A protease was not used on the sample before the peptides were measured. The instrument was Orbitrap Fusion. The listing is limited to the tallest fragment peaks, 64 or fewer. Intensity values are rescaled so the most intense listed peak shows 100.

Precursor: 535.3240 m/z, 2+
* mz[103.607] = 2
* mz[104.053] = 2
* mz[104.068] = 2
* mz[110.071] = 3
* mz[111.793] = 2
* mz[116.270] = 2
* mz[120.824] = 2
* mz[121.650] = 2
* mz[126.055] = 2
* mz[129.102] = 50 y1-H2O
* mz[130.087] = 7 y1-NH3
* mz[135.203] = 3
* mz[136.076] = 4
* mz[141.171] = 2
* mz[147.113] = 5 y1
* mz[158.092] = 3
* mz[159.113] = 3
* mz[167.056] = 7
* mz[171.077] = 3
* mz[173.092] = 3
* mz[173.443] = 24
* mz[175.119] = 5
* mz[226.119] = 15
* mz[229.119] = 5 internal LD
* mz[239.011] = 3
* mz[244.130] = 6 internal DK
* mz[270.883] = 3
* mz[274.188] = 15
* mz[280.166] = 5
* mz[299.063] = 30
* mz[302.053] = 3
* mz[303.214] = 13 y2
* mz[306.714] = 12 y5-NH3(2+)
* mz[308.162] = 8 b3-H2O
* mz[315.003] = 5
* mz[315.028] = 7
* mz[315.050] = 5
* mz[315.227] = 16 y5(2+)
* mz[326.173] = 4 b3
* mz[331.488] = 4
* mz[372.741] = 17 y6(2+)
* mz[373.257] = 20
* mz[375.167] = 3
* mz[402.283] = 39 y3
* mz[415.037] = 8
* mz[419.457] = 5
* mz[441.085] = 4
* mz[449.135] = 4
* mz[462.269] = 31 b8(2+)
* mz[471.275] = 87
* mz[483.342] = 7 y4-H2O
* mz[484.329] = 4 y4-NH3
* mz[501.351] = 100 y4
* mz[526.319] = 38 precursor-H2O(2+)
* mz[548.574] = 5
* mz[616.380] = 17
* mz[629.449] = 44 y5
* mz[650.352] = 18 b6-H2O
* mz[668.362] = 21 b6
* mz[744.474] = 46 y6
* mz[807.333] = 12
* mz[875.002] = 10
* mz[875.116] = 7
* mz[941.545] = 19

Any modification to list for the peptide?
Yes, it bears cyclisation to pyroglutamate on the N-terminus.

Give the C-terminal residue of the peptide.
Residue: lysine (K).

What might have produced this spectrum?
[Gln->pyro-Glu]-QTLDKVVRK
Probability: 0.99

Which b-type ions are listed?
b3, b6 and b8.

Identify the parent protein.
Phosphorylase b kinase regulatory subunit beta (PHKB, Q93100), residues 315 to 323.

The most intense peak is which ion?
m/z 501.351 = y4; the last 4 residues (VVRK), charge 1+.

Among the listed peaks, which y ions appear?
y1, y2, y3, y4, y5 and y6.